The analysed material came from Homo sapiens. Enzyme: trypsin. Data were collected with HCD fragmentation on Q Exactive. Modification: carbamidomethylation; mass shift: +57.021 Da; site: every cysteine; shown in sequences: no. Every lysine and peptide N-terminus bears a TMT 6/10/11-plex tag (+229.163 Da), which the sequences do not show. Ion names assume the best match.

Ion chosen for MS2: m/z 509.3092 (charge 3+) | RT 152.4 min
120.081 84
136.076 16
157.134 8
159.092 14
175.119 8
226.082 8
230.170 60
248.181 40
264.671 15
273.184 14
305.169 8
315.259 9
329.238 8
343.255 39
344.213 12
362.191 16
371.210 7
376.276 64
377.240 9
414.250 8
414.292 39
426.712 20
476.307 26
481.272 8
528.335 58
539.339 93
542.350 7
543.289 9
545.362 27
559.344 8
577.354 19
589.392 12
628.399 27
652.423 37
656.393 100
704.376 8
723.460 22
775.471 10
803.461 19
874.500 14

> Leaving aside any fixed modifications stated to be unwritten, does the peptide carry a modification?
No modifications to list.

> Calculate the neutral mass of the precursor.
1524.906 Da, where the mass equals 3 times (m/z − 1.00728).

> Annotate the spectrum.
- 656.393: b4
- 539.339: y2
- 120.081: Imm-F
- 376.276: y1
- 230.170: tag ion
- 528.335: b3
- 343.255: b1
- 414.292: b2
- 652.423: y3
- 628.399: a4
- 723.460: y4
- 803.461: b5
- 136.076: Imm-Y
- 874.500: b6
- 775.471: a5
- 315.259: a1

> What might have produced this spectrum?
LANQFAIYK (0.99)

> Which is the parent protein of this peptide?
Leucine-rich PPR motif-containing protein, mitochondrial (LRPPRC, P42704), residues 1244 to 1252.

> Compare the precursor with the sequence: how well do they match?
The error is -0.8 ppm, given a calculated m/z of 509.3096.

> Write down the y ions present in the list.
y1, y2, y3 and y4.